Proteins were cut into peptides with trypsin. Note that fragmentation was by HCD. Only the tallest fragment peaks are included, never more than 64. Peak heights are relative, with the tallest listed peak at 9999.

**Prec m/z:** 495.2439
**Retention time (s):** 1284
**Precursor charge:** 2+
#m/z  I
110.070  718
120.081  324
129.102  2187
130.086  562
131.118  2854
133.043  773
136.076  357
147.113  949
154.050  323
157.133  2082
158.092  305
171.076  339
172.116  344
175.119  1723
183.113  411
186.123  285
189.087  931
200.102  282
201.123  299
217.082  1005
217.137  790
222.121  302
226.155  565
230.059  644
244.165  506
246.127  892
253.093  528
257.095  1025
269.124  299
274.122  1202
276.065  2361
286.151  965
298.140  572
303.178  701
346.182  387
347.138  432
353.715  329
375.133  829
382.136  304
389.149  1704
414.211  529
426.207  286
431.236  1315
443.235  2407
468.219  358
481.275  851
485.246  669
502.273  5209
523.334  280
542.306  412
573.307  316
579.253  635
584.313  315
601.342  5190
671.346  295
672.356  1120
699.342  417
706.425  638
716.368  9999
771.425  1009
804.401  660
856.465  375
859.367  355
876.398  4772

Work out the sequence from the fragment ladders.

Precursor record: m/z 495.2439 | charge 2+ | neutral mass 988.473 Da.

y series from the C-terminal end, starting value H2O + H+ (19.018):
y1 175.119: +156.101 = R
y2 303.178: +128.059 = Q
y3 431.236: +128.058 = Q
y4 502.273: +71.037 = A
y5 601.342: +99.069 = V
y6 716.368: +115.026 = D
y7 876.398: +160.030 = C(+57.02)
Difference between MH+ and the last y ion: 113.08 = L/I

b series, reading in from the N-terminus, initial value a proton (1.007):
b2 274.122: +273.115 = possibly C(+57.02) + L/I, or S + W
b3 389.149: +115.027 = D

So the match is LC(+57.02)DVAQQR, and its mass works out to 988.476 Da. The steps do not tell L from I, so the letters chosen there are not shown by the ladders.

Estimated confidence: 0.99
Annotated peaks: 133.043 is imm C(cam); 158.092 is y1-NH3; 175.119 is y1; 200.102 is int AQ; 246.127 is a2; 274.122 is b2; 276.065 is int C(+57.02)D; 286.151 is y2-NH3; 303.178 is y2; 375.133 is int C(+57.02)DV; 389.149 is b3; 414.211 is y3-NH3; 431.236 is y3; 485.246 is y4-NH3; 502.273 is y4; 584.313 is y5-NH3; 601.342 is y5; 699.342 is y6-NH3; 716.368 is y6; 859.367 is y7-NH3; 876.398 is y7